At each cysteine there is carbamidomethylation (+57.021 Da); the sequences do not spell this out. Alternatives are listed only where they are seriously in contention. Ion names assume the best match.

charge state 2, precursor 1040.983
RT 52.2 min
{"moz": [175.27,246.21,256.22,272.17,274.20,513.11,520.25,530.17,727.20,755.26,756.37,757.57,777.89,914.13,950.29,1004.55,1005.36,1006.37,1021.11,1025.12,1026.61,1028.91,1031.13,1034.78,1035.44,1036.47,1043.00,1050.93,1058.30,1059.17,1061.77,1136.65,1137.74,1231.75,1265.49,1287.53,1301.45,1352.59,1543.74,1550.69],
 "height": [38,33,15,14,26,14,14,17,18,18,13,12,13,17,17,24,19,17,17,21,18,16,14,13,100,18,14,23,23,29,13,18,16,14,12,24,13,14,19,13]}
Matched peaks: 175.27 -> y1 +R, 1136.65 -> y9, 1265.49 -> y10 +E, 1352.59 -> y11 +S, 1550.69 -> y13 +PT, 274.20 -> b2 +CL, 272.17 -> y2-H2O, 256.22 -> b2-H2O, 246.21 -> a2, 1137.74 -> y9 iso1
Leading candidate: CLLSGPTSEGLM(ox)TWELDR
Reliability: 0.90
Alternative assignments: none
PTMs: oxidation on M12 | Molecular formula: C88H141N23O31S2 | Calculated mass: 2079.9605 Da | Share of listed intensity explained: 25% | Bonds covered: 6 of 17 | Source protein: GPI-anchor transamidase component PIGS (PIGS, Q96S52) | Protein positions: 408-425 | Stretches of unproven order: C1-L2, L3-G5, P6-T7, G10-D17

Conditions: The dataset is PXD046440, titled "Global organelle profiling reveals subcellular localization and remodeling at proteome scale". Species listed for the study: Homo sapiens and Human coronavirus OC43. Sample conditions: strain: HEK293; material: cells. Peptides were generated by digestion with trypsin. Data were collected with HCD fragmentation on Orbitrap Fusion Lumos. Fragments were measured at unit resolution, so match them within 0.5 m/z.